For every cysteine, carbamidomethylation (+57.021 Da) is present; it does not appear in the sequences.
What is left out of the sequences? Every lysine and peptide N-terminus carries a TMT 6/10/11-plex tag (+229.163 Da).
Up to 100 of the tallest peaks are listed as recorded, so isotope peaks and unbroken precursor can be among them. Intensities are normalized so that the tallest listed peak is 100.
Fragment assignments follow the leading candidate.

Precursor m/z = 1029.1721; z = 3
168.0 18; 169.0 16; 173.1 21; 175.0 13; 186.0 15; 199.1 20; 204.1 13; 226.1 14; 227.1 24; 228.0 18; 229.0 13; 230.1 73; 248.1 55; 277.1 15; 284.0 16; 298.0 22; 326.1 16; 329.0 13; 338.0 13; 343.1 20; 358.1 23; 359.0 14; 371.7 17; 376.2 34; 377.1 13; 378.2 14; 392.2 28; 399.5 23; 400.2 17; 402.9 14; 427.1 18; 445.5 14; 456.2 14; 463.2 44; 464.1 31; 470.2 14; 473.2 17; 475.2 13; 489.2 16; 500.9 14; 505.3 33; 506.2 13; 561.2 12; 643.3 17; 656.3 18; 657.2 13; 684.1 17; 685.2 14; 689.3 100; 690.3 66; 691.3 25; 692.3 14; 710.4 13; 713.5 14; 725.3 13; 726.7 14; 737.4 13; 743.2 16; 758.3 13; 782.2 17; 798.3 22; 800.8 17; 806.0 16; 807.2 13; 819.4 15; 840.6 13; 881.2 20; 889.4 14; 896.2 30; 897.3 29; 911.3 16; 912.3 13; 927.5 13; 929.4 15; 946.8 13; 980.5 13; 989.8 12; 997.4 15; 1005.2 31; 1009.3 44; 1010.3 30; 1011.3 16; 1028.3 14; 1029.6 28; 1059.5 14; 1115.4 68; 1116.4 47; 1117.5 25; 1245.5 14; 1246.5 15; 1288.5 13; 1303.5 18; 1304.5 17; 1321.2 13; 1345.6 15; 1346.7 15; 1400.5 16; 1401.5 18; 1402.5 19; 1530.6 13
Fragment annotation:
y1 +K: 376.2
y2 +S: 463.2
y4 +PE: 689.3
y6 +AE: 889.4
y8 +PE: 1115.4
y10 +TE: 1345.6
b1 +Q: 358.1
b5: 782.2
b6 +N: 896.2
b7 +L: 1009.3
b7++: 505.3
b10 +FED: 1400.5
b6-H3PO4: 798.3
b7-H3PO4: 911.3
b7 isotope: 1010.3
y8 isotope: 1116.4
Sequence: QGS[+79.9663]SLNLFEDVQITEPEAEPESK (medium) or QGSS[+79.9663]LNLFEDVQITEPEAEPESK (very low)
From protein: Rab11 family-interacting protein 1 (RAB11FIP1, Q6WKZ4) | Protein positions: 498-520 | Precursor neutral mass: 3084.494 Da

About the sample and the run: Derived from Homo sapiens. Conditions of this sample: material: liver biopsy; clinical group: chronic hepatitis C virus infection; treatment: before and after direct-acting antiviral therapy mixed in TMT plex. MS instrument: Orbitrap Fusion. Fragment tolerance: 0.5 m/z.